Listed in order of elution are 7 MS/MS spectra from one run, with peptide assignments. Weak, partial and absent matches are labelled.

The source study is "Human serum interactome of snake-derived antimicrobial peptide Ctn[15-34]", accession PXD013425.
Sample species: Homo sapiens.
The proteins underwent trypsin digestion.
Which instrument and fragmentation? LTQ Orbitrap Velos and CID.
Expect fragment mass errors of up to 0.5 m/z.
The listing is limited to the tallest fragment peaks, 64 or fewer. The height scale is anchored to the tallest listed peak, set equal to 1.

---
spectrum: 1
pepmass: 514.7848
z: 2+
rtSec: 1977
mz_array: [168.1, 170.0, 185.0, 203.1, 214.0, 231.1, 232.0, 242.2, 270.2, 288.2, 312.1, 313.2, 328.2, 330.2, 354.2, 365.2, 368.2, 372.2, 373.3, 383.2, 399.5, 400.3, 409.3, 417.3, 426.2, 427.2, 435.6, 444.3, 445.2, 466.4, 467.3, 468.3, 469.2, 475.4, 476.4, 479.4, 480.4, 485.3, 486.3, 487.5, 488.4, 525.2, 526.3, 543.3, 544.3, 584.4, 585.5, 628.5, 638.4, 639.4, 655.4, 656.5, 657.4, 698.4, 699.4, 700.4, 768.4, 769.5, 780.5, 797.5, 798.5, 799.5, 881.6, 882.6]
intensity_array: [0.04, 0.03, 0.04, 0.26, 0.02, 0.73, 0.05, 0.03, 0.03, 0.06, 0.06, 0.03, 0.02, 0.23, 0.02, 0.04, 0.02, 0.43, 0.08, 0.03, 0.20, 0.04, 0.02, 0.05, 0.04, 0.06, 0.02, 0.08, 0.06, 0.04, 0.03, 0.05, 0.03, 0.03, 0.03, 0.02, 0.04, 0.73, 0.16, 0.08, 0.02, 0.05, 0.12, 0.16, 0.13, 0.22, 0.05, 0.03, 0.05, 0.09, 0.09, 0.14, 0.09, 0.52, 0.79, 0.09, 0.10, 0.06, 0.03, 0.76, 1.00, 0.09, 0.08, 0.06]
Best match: TEVN(deam)VLPGAK
Probability correct: 0.65
Alternatives: TEVNVLPGAK selected as M+1 - 0.30
A deamidated peptide is hard to tell from a heavier isotope of the unmodified one.
Protein match: Inter-alpha-trypsin inhibitor heavy chain H2 (ITIH2, P19823)
Ion assignments, assuming the first:
203.1 → a2
231.1 → b2
312.1 → b3-H2O
330.2 → b3
354.2 → y4-H2O
372.2 → y4
373.3 → y4 M+1
417.3 → a4
427.2 → b4-H2O
445.2 → b4
468.3 → y5-NH3
485.3 → y5
486.3 → y5 M+1
526.3 → b5-H2O
544.3 → b5
584.4 → y6
585.5 → y6 M+1
639.4 → b6-H2O
657.4 → b6
699.4 → y7
700.4 → y7 M+1
780.5 → y8-H2O
798.5 → y8
799.5 → y8 M+1

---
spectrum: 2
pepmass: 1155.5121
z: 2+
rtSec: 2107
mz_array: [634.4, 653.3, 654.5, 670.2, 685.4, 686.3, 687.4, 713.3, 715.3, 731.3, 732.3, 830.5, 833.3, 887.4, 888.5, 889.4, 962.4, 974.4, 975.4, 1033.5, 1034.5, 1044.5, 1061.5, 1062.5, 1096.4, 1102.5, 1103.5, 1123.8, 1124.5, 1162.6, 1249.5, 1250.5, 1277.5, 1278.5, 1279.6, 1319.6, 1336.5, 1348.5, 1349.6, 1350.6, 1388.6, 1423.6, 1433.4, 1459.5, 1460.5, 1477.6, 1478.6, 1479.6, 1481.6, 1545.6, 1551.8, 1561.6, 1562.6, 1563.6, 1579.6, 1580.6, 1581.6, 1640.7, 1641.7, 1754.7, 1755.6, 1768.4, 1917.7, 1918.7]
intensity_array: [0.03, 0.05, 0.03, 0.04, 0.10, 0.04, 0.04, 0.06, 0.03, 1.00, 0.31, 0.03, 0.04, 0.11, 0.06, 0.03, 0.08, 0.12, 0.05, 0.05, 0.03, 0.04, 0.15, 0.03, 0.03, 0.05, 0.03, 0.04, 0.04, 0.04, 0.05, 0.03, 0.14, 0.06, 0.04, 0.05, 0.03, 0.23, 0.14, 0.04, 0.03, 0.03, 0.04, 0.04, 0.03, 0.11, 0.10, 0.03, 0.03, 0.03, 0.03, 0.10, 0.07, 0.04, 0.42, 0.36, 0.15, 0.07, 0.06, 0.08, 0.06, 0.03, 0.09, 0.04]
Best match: KYTYNYEAESSSGVPGTADS(fo)R
Probability correct: 0.60
Alternatives: KYTYNYEAESSSGVPGT(fo)ADSR - 0.25
The peaks do not settle the modification site.
Protein match: Apolipoprotein B-100 (APOB, P04114)
Ion assignments, assuming the first:
634.4 → y6
653.3 → b5-NH3
654.5 → b5-NH3 M+1
670.2 → b5
713.3 → y7-H2O
731.3 → y7
732.3 → y7 M+1
833.3 → b6
887.4 → y9
888.5 → y9 M+1
962.4 → b7
974.4 → y10
975.4 → y10 M+1
1033.5 → b8
1034.5 → b8 M+1
1044.5 → y11-NH3
1061.5 → y11
1062.5 → y11 M+1
1249.5 → b10
1250.5 → b10 M+1
1277.5 → y13
1278.5 → y13 M+1
1319.6 → b11-NH3
1336.5 → b11
1348.5 → y14
1349.6 → y14 M+1
1423.6 → b12
1459.5 → y15-H2O
1477.6 → y15
1478.6 → y15 M+1
1561.6 → b14-H2O
1579.6 → b14
1580.6 → b14 M+1
1640.7 → y16
1641.7 → y16 M+1
1754.7 → y17
1755.6 → y17 M+1
1917.7 → y18
1918.7 → y18 M+1

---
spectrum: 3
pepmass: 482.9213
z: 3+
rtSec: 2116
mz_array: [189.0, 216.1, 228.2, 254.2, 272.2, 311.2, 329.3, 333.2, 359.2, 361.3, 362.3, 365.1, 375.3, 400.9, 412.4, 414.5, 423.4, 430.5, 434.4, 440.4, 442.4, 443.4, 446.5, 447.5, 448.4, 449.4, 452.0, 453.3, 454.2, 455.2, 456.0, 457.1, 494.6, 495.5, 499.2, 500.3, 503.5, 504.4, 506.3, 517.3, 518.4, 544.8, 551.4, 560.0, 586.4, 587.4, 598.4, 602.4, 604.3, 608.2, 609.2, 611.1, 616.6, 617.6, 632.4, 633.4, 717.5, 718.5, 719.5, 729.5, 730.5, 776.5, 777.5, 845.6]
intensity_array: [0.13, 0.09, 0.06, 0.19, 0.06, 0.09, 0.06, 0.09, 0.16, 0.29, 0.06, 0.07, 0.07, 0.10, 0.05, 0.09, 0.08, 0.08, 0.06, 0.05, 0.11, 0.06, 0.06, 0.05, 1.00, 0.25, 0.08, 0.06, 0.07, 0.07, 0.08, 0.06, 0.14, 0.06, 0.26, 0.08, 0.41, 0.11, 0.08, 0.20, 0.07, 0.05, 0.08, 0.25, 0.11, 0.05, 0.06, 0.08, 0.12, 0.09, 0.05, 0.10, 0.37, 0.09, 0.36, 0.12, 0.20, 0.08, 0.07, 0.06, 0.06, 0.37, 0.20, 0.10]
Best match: SKLIC(cam)QAT(-h2o)GFSPR
Probability correct: 0.85
PTMs: carbamidomethylation on C5 and dehydration on T8 | Precursor mass error: -2.0 ppm | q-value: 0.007 | Order taken from the database: S1-K2, A7-G9, P12-R13
Ion assignments:
216.1 → b2
272.2 → y2
311.2 → b3-H2O
329.3 → b3
359.2 → y3
423.4 → y8^2
442.4 → b4
503.5 → y9^2
506.3 → y4
544.8 → b10^2
560.0 → y10^2
602.4 → b5
616.6 → y11^2
717.5 → y7
718.5 → y7 M+1
845.6 → y8

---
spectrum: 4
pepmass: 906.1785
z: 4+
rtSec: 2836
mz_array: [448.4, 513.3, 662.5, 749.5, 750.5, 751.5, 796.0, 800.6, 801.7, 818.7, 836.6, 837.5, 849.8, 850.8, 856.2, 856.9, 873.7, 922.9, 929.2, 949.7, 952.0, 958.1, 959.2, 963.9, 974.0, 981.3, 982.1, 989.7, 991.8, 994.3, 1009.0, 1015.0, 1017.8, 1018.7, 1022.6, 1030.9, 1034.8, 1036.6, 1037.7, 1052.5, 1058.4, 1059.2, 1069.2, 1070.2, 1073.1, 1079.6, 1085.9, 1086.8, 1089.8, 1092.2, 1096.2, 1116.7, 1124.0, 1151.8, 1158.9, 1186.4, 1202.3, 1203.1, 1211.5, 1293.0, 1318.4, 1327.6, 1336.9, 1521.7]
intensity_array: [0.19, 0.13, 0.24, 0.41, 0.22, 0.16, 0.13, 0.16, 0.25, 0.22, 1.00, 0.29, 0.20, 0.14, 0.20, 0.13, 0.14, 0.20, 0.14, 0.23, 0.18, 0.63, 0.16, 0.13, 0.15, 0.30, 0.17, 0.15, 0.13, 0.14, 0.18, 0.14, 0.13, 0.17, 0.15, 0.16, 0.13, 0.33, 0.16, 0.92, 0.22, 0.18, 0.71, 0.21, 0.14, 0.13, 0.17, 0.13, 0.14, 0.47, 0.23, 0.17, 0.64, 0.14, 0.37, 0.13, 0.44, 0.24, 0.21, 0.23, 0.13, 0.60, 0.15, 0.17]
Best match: VDNALQSGN(deam)SQESVTEQDSKDSTYSLSSTLTLSK selected as M+1
Probability correct: 0.60
Alternatives: VDNALQSGNSQ(deam)ESVTEQDSKDSTYSLSSTLTLSK selected as M+1 - 0.25
Ion assignments, assuming the first:
448.4 → y4
513.3 → b5
662.5 → y6
749.5 → y7
750.5 → y7 M+1
836.6 → y8
837.5 → y8 M+1
949.7 → y9
981.3 → y18^2
1036.6 → y10
1037.7 → y10 M+1
1096.2 → y20^2
1211.5 → b23^2
1327.6 → b25-H2O^2
1336.9 → b25^2
1521.7 → b29-H2O^2

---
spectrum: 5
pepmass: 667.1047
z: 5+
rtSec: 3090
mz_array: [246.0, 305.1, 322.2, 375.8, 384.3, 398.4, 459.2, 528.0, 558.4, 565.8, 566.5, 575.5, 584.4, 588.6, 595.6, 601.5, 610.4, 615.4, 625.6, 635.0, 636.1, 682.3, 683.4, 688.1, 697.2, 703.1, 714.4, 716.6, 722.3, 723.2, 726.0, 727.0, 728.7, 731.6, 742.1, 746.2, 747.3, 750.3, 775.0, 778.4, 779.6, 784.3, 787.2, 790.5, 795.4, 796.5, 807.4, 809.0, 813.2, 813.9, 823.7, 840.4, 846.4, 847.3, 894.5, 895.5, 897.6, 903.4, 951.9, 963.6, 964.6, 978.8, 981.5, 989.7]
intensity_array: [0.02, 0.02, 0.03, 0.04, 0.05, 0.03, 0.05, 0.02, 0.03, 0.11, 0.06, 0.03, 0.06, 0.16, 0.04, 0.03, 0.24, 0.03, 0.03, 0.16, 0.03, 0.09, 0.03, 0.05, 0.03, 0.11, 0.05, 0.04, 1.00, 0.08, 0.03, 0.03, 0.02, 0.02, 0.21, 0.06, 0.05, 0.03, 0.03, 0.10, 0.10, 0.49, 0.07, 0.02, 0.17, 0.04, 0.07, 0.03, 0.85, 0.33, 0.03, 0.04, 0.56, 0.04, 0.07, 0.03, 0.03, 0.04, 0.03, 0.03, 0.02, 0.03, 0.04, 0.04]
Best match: WYQM(ox)GIVSWGEGC(cam)DRDGKYGFYTHVFR selected as M+1
Probability correct: 0.98
PTMs: oxidation on M4 and carbamidomethylation on C13 | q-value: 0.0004 | Order taken from the database: W1-G5, G12-D14, R15-T23, H24-R27
Ion assignments:
558.4 → y4
682.3 → b5
683.4 → b5 M+1
703.1 → y17^3
722.3 → y18^3
778.4 → b6-NH3 or y19-H2O^3
784.3 → y19^3
795.4 → b6
796.5 → b6 M+1
813.2 → y20^3
823.7 → y13^2
846.4 → y21^3
894.5 → b7
895.5 → b7 M+1
981.5 → b8
989.7 → y16^2

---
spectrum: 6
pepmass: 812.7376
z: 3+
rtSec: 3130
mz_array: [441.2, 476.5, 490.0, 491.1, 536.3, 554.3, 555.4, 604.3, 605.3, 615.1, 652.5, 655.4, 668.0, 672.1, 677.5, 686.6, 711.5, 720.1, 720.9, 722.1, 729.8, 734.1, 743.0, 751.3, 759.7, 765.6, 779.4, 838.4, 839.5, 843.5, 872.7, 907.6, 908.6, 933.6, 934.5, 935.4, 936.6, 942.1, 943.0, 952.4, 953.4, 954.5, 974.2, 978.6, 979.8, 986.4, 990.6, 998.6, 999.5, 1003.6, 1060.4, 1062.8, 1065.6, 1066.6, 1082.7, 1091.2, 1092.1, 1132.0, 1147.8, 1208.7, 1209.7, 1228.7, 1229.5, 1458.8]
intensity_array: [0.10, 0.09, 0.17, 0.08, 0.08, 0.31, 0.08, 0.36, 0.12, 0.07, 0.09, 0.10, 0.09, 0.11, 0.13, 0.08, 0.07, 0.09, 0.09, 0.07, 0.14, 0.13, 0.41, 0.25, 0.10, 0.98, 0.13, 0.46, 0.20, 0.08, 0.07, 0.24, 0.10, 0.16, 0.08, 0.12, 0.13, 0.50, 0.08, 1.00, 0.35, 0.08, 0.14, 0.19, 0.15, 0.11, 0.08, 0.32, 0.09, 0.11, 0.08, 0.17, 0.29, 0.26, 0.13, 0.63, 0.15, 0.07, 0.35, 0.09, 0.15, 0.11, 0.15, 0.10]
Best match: AALGKLPQQAN(deam)DYLNSFNWER
Probability correct: 0.90
PTMs: deamidation on N11 | Precursor mass error: +1.6 ppm | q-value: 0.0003 | Protein match: Apolipoprotein B-100 (APOB, P04114) | Order taken from the database: P7-Q8, N11-D12, W19-E20
Ion assignments:
441.2 → b5
490.0 → b10^2
536.3 → b6-H2O
554.3 → b6
555.4 → b6 M+1
604.3 → y4
605.3 → y4 M+1
615.1 → y9^2
677.5 → b13-H2O^2
686.6 → b13^2
729.8 → y11^2
734.1 → b14-H2O^2
743.0 → b14^2
751.3 → y5
765.6 → y12^2
779.4 → b8
838.4 → y6
839.5 → y6 M+1
843.5 → b16^2
907.6 → b9
908.6 → b9 M+1
935.4 → y7-NH3
942.1 → y15^2
952.4 → y7
953.4 → y7 M+1
974.2 → b18^2
978.6 → b10
998.6 → y16^2
1062.8 → y17^2
1065.6 → y8
1091.2 → y18^2
1132.0 → b20^2
1147.8 → y19^2
1208.7 → b12
1228.7 → y9
1458.8 → y11

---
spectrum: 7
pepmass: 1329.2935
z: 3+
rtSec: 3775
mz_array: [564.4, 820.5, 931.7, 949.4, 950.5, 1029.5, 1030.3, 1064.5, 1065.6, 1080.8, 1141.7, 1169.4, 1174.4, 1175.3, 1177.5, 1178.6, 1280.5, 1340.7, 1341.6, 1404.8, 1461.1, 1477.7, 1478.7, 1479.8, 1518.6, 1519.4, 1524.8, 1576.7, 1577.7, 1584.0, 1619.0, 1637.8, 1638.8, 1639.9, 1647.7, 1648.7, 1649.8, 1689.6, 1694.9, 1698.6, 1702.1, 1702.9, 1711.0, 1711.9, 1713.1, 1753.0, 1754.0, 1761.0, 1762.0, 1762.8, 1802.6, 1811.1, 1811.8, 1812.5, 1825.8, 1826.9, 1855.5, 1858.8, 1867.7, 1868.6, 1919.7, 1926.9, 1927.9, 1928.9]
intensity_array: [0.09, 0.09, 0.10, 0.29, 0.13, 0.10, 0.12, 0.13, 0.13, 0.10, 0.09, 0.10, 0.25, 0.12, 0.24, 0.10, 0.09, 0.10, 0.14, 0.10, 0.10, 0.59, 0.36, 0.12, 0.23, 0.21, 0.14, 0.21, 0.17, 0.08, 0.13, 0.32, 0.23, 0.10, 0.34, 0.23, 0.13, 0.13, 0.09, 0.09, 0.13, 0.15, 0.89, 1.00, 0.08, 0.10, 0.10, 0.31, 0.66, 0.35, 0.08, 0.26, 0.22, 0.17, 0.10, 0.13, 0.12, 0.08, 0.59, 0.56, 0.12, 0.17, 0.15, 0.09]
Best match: HLIVTPSGC(cam)GEQ(deam)NMIGMTPTVIAVHYLDETEQWEK selected as M+1
Probability correct: 0.70
Alternatives: HLIVTPSGC(cam)GEQ(deam)N(deam)MIGMTPTVIAVHYLDETEQWEK - 0.10
Ion assignments, assuming the first:
564.4 → b5
820.5 → y6
949.4 → y7
950.5 → y7 M+1
1029.5 → y17^2
1064.5 → y8
1174.4 → y20^2
1177.5 → y9
1178.6 → y9 M+1
1280.5 → b12
1340.7 → y10
1404.8 → b26^2
1477.7 → y11
1478.7 → y11 M+1
1518.6 → b28^2
1576.7 → y12
1577.7 → y12 M+1
1647.7 → y13
1648.7 → y13 M+1
1698.6 → b31^2
1711.0 → y30^2
1761.0 → y14
1762.0 → y31^2
1811.8 → y32^2
1826.9 → b17
1855.5 → b33^2
1867.7 → y33^2
1919.7 → b34^2